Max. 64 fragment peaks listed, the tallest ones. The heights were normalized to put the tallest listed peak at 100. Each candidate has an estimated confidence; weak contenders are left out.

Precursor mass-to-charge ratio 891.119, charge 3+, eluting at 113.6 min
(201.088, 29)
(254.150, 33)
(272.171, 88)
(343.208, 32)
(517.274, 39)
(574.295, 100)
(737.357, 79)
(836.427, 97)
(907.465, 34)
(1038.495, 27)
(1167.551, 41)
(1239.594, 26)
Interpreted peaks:
272.171	y2+ +PR
343.208	y3+ +A
517.274	y5+ +SS
574.295	y6+ +G
737.357	y7+ +Y
836.427	y8+ +V
907.465	y9+ +A
1038.495	y10+ +M
1167.551	y11+ +E
254.150	b3-H2O+
201.088	internal AE
Peptide call: VTALSSISGTQFAAVAEMAVYGSSAPR
P(correct): 90%
Modified residues: none
Formula: C116H187N31O39S
Cleavages seen: 9 of 26
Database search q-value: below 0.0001
Order taken from the database: V1-A16, P26-R27

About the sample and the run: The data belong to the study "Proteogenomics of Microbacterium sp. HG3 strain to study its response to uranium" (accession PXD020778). The origin of the sample is Microbacterium sp. Experimental condition: strain: HG3. The proteins had been digested by trypsin. These spectra were measured on Q Exactive HF.